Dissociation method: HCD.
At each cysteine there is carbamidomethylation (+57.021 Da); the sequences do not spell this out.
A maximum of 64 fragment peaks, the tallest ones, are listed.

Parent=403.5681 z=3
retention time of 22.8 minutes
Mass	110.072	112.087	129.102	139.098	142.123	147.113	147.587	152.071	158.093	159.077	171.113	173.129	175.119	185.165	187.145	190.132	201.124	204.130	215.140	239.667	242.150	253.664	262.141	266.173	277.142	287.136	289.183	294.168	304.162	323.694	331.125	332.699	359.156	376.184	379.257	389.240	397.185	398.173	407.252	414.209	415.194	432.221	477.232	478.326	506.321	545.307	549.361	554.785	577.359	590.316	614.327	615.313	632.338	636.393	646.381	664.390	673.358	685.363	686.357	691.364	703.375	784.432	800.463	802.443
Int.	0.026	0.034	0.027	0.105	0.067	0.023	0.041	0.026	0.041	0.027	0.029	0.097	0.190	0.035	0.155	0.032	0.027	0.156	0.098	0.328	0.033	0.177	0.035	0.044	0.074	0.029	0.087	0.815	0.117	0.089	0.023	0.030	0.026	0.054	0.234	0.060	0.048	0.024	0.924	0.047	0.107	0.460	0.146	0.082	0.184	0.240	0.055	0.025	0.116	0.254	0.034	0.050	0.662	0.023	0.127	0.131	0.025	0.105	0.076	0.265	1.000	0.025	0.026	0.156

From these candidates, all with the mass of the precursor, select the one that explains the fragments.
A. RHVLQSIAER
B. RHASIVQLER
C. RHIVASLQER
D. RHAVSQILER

C
Ion matches (b and y): 7 for A, 7 for B, 18 for C and 4 for D.

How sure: 0.99
Peak labels: y1 +R (175.119), y2 +E (304.162), y3 +Q (432.221), y4 +L (545.307), y5 +S (632.338), y6 +A (703.375), y7 +V (802.443), b2 +RH (294.168), b2²⁺ (147.587), b3 +I (407.252), b3²⁺ (204.130), b4 +V (506.321), b4²⁺ (253.664), b5 +A (577.359), b5²⁺ (289.183), b6 +S (664.390), b6²⁺ (332.699), b7²⁺ +L (389.240), y1-NH3 (158.093), y2-NH3 (287.136), y3-H2O (414.209), y3-NH3 (415.194), y5-H2O (614.327), y5-NH3 (615.313), y6-H2O (685.363), y7-H2O (784.432), b2-NH3 (277.142), b6-H2O (646.381), b6-H2O²⁺ (323.694), a2 (266.173), a3 (379.257), a4 (478.326), a5 (549.361), a6 (636.393), int AS (159.077), int VA (171.113), int SL-CO (173.129), int SL (201.124), int LQ (242.150), imm. H (110.072), imm. R-NH3 (112.087)